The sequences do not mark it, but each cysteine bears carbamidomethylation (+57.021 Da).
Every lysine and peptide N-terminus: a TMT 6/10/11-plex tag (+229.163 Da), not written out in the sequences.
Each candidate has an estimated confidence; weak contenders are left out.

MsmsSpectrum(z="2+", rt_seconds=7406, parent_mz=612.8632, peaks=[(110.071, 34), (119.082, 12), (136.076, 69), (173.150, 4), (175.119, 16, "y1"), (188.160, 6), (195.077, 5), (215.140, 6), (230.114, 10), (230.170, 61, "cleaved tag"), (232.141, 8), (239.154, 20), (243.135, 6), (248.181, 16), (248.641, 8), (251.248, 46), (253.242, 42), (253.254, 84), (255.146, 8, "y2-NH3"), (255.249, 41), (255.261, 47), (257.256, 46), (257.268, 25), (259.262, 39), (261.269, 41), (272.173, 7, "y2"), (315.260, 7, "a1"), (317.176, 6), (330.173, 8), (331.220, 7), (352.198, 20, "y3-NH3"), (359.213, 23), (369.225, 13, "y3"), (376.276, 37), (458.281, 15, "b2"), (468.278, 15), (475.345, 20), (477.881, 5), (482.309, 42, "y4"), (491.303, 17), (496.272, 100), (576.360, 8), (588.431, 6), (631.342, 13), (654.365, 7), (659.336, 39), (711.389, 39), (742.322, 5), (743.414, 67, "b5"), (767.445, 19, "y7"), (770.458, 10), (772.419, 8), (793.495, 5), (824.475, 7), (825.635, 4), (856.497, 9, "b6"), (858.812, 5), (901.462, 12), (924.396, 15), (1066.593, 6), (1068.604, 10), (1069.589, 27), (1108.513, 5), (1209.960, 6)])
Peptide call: IDLGDIPPR - 0.99
Chemical formula: C52[13C]4H94N13[15N]O16
Backbone bonds with an ion: 5 of 8
Protein match: Extended synaptotagmin-2 (MGAL_10B067209, A0A8B6FLN2)
Order not fixed by the main ion series: I1-D2, L3-D5
Probably co-isolated: EHYIELLGYDK/3 at m/z 613.34, with 376.276 -> y1, 491.303 -> y2, 496.272 -> b2, 654.365 -> y3, 659.336 -> b3, 711.389 -> y4, 772.419 -> b4, 824.475 -> y5, 901.462 -> b5, 1066.593 -> y7

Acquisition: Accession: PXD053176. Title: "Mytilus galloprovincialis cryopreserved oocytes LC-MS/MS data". Sample source (organism): Mytilus galloprovincialis. The study tests how two cryoprotectants, dimethyl sulfoxide and ethylene glycol, affect Mediterranean mussel oocytes, either alone with flash freezing or followed by monitored slow freezing, against seawater controls. Oocytes from four females were split into five treatments. The 20 samples were TMT-labelled and pooled, so each run holds a mix of conditions. Sample conditions: material: oocytes; multiplexed conditions: seawater control, DMSO 1.5 M, ethylene glycol 1.5 M, each cryoprotectant with flash freezing or monitored slow freezing; fraction: 4. Cleaved with trypsin. For these measurements the instrument was LTQ Orbitrap Elite.